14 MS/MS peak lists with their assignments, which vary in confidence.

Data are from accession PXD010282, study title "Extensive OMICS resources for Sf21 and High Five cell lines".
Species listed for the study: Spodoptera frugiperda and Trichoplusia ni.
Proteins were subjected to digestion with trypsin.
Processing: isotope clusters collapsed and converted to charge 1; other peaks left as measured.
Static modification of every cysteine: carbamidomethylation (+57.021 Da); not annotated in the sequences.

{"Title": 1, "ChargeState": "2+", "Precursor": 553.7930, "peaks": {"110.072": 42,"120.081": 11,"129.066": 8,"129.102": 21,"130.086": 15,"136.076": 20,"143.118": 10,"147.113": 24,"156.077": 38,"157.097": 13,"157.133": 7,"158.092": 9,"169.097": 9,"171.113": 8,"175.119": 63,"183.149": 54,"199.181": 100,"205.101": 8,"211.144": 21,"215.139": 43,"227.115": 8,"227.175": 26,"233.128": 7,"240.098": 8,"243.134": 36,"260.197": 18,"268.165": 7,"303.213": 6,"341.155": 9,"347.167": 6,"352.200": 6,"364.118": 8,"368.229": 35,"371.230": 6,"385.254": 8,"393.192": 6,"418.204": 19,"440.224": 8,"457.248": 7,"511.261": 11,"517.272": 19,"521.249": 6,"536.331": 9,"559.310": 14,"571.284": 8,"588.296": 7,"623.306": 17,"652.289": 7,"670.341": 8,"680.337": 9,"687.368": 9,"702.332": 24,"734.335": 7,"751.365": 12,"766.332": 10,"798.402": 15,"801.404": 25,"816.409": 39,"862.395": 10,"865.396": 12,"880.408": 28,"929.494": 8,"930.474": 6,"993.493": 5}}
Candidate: no confident match
Measured neutral mass: 1105.571 Da

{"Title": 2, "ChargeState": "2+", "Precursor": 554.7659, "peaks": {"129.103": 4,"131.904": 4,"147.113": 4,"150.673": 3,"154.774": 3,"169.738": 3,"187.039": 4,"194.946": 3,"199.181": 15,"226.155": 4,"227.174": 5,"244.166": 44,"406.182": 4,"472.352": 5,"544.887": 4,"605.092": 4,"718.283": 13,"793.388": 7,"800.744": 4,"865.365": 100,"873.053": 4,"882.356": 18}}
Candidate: no confident match
Measured neutral mass: 1107.517 Da

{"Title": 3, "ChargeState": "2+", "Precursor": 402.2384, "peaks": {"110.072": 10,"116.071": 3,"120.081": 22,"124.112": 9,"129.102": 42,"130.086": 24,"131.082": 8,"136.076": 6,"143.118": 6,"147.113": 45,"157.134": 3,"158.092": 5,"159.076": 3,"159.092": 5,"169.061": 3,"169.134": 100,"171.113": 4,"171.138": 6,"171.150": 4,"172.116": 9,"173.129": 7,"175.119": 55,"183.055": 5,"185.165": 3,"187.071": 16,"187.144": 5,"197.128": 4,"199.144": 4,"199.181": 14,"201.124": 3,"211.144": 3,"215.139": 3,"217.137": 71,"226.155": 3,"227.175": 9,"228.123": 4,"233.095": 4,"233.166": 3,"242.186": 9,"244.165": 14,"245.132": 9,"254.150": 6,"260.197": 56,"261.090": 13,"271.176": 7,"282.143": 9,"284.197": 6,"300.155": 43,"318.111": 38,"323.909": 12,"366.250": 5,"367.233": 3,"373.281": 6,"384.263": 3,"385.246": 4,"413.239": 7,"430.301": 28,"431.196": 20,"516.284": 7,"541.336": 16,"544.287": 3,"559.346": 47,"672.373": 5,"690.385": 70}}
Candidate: IMEGLLK 0.95
Modified residues: none; Molecular formula: C36H66N8O10S; Theoretical neutral mass: 802.4623 Da; Measured neutral mass: 802.462 Da
Peaks accounted for:
147.113,y1
260.197,y2
373.281,y3
430.301,y4
559.346,y5
690.385,y6
245.132,b2
431.196,b4
129.102,y1-H2O
130.086,y1-NH3
242.186,y2-H2O
541.336,y5-H2O
672.373,y6-H2O
217.137,a2
143.118,int GL-CO
159.076,int EG-CO
169.061,int EG-H2O
171.113,int GL
187.071,int EG
199.181,int LL-CO
227.175,int LL
233.095,int ME-CO
261.090,int ME
282.143,int EGL-H2O
284.197,int GLL
300.155,int EGL
318.111,int MEG
413.239,int EGLL

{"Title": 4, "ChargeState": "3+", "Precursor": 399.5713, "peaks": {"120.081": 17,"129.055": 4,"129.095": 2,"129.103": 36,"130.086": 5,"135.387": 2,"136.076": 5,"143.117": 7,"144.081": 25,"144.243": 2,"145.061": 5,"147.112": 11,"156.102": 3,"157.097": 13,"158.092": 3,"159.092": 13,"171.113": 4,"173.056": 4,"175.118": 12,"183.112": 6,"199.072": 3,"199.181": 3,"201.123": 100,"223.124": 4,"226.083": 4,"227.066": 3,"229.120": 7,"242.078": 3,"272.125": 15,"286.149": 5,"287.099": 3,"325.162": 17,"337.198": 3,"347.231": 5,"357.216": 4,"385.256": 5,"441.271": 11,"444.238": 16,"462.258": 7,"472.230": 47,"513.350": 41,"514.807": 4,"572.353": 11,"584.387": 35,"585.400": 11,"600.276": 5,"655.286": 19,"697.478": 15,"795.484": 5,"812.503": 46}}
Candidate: DLGVDIAPRIK 0.95
Modified residues: none; Molecular formula: C53H93N15O16; Theoretical neutral mass: 1195.6925 Da; Measured neutral mass: 1195.692 Da
Peaks accounted for:
147.112,y1
513.350,y4
584.387,y5
697.478,y6
812.503,y7
229.120,b2
129.103,y1-H2O
130.086,y1-NH3
795.484,y7-NH3
201.123,a2
143.117,int LG-CO
157.097,int GV
171.113,int LG
272.125,int GVD

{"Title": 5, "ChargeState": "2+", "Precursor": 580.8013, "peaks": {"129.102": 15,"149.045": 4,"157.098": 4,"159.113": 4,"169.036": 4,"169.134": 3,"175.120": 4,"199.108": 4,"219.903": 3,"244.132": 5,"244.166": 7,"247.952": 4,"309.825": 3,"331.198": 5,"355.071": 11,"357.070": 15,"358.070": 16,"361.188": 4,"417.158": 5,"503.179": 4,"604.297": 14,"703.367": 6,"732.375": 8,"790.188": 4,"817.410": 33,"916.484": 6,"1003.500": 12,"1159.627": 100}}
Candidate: no reliable match
Measured neutral mass: 1159.588 Da

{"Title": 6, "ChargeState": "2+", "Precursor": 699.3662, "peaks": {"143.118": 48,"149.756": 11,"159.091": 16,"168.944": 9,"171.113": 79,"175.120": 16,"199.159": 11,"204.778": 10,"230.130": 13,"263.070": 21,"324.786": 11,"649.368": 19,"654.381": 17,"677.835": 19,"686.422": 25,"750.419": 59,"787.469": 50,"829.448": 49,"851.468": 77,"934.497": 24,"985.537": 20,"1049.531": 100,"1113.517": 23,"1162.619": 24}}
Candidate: unassigned
Measured neutral mass: 1396.718 Da

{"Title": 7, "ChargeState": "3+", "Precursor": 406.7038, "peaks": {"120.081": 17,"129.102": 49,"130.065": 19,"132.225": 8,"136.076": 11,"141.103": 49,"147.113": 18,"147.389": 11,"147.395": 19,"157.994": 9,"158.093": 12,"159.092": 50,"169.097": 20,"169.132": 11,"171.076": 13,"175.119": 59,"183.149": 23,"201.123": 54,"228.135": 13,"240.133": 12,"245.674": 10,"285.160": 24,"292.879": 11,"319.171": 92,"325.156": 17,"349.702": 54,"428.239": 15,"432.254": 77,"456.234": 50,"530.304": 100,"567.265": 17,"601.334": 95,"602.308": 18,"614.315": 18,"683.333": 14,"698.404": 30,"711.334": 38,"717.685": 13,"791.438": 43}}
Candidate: no confident match
Measured neutral mass: 1217.090 Da

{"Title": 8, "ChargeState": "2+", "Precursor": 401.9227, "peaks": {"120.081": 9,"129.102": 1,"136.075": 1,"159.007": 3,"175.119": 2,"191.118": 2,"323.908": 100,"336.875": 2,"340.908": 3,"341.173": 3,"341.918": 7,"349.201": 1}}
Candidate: none found
Measured neutral mass: 801.831 Da

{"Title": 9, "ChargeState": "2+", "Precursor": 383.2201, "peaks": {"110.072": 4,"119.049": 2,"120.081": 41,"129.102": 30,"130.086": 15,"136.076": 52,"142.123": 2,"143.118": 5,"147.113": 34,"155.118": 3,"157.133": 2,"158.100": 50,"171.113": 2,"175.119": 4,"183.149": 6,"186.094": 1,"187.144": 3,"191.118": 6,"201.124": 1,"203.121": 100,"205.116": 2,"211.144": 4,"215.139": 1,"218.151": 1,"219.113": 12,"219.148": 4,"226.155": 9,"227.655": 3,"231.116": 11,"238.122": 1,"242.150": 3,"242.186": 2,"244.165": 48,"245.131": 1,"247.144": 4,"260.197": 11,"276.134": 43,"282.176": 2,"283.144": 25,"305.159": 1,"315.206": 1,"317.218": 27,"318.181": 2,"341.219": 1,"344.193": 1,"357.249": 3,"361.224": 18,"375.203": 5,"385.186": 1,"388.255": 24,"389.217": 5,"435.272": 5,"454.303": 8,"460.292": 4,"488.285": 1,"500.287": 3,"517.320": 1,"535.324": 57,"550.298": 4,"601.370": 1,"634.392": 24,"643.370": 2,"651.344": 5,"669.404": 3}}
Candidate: MVFAGLK 0.95
Modified residues: none; Molecular formula: C36H60N8O8S; Theoretical neutral mass: 764.4255 Da; Measured neutral mass: 764.426 Da
Peaks accounted for:
147.113,y1
260.197,y2
317.218,y3
388.255,y4
535.324,y5
634.392,y6
231.116,b2
129.102,y1-H2O
130.086,y1-NH3
242.186,y2-H2O
203.121,a2
143.118,int GL-CO
171.113,int GL
191.118,int FA-CO
219.113,int FA
219.148,int VF-CO
242.150,int AGL
247.144,int VF
276.134,int FAG
318.181,int VFA
375.203,int VFAG
389.217,int FAGL
120.081,F immonium

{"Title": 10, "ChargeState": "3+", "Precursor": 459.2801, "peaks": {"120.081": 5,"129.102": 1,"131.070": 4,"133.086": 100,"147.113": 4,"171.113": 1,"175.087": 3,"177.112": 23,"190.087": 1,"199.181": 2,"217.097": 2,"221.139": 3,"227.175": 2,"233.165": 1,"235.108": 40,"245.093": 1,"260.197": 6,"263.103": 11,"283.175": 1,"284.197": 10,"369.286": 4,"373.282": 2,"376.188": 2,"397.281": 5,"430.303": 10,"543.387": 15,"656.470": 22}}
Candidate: no confident match
Measured neutral mass: 1374.818 Da

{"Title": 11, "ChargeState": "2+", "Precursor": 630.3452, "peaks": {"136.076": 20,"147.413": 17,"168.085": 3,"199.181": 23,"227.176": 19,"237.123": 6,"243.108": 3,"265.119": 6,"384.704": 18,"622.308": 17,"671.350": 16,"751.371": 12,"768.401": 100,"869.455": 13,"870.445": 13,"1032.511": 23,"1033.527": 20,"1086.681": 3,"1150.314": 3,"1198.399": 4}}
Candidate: unassigned
Measured neutral mass: 1258.676 Da

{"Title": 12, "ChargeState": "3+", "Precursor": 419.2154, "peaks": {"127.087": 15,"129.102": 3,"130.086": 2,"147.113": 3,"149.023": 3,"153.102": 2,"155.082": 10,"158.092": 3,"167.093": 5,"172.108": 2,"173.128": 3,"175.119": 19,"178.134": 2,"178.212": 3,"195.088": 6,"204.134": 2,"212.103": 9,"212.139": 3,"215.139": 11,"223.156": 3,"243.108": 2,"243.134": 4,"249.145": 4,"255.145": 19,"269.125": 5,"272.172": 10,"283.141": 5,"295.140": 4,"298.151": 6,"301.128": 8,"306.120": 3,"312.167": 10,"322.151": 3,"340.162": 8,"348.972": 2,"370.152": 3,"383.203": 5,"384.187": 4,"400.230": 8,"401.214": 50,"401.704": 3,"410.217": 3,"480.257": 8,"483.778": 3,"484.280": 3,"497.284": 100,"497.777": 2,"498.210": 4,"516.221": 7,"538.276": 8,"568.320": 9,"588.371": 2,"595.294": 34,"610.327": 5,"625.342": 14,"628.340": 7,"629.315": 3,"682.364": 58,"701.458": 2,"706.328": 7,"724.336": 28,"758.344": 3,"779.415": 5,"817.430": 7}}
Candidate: unassigned
Measured neutral mass: 1254.624 Da

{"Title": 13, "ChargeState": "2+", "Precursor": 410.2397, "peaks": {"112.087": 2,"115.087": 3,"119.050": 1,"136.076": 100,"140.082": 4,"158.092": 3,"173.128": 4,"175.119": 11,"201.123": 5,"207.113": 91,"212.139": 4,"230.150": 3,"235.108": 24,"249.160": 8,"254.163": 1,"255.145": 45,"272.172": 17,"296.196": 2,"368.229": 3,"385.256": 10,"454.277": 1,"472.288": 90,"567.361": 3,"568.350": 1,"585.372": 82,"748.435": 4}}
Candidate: AYISLPR 0.98
Modified residues: none; Molecular formula: C38H62N10O10; Theoretical neutral mass: 818.4650 Da; Measured neutral mass: 818.465 Da
Peaks accounted for:
175.119,y1
272.172,y2
385.256,y3
472.288,y4
585.372,y5
748.435,y6
235.108,b2
158.092,y1-NH3
254.163,y2-H2O
255.145,y2-NH3
368.229,y3-NH3
454.277,y4-H2O
567.361,y5-H2O
568.350,y5-NH3
207.113,a2
173.128,int IS-CO
201.123,int IS
112.087,R-NH3 immonium
136.076,Y immonium

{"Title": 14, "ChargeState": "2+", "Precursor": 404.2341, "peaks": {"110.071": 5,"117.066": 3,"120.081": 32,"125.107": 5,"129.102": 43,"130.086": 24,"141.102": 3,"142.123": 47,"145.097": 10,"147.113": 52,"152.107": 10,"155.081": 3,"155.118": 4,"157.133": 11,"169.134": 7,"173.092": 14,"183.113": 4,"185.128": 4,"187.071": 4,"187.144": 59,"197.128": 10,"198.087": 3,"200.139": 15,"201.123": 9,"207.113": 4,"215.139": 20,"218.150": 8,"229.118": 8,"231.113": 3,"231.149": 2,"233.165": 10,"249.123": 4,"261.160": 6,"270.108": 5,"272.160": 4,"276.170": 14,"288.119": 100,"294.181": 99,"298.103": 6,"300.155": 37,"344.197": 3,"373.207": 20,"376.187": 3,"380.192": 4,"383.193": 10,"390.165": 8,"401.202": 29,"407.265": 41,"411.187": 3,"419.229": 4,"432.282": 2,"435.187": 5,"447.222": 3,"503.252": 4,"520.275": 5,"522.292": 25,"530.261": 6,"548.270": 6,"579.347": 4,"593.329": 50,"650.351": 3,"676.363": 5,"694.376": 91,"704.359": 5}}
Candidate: ITADLFK 0.95
Modified residues: none; Molecular formula: C38H62N8O11; Theoretical neutral mass: 806.4538 Da; Measured neutral mass: 806.454 Da
Peaks accounted for:
147.113,y1
294.181,y2
407.265,y3
522.292,y4
593.329,y5
694.376,y6
215.139,b2
401.202,b4
129.102,y1-H2O
130.086,y1-NH3
276.170,y2-H2O
676.363,y6-H2O
197.128,b2-H2O
383.193,b4-H2O
187.144,a2
373.207,a4
145.097,int TA-CO
155.081,int TA-H2O
173.092,int TA
187.071,int AD
201.123,int DL-CO
229.118,int DL
233.165,int LF-CO
261.160,int LF
270.108,int TAD-H2O
288.119,int TAD
300.155,int ADL
376.187,int DLF
447.222,int ADLF
120.081,F immonium